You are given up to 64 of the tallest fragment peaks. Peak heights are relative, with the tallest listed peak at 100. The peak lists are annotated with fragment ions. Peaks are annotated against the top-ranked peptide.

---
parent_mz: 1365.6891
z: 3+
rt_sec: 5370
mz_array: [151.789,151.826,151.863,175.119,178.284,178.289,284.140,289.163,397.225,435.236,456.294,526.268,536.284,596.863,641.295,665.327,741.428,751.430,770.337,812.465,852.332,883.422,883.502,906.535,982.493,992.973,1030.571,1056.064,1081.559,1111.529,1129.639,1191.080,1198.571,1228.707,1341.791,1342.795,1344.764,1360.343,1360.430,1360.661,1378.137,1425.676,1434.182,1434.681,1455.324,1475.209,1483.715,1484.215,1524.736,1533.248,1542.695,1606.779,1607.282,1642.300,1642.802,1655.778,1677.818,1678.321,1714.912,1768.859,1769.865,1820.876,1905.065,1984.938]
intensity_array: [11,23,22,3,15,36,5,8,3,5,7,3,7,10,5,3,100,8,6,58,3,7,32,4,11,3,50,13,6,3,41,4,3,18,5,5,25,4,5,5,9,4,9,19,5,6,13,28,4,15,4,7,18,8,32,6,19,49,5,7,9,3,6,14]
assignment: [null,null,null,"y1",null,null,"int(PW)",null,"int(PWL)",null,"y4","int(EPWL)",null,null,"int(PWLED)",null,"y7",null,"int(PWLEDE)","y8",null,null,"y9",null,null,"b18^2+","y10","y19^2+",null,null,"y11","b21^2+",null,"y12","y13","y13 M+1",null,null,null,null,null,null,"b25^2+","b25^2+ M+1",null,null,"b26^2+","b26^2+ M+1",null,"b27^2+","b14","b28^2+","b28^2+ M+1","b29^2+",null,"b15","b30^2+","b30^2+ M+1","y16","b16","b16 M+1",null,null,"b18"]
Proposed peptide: VDIGFIEGPC[+57.0215]HSTEIISEPWLEDELVVFAAPTSPLAR
Assignment confidence: probable, 90%
Mods: carbamidomethylation on C10
Monoisotopic mass: 4094.0347 Da
Precursor error: +2.6 ppm
Intensity explained: 67%
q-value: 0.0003
Source protein: Uncharacterized HTH-type transcriptional regulator YeiE (yeiE, P0ACR6)
Location: 139-175
Species: Escherichia coli
Observed mass: 4094.045 Da

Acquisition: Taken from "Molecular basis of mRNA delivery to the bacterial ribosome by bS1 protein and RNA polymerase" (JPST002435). organism=Escherichia coli. The sample: fraction: peptide SEC fraction 5. The protein sample was treated with trypsin for digestion. Acquired on Orbitrap Fusion Lumos with HCD.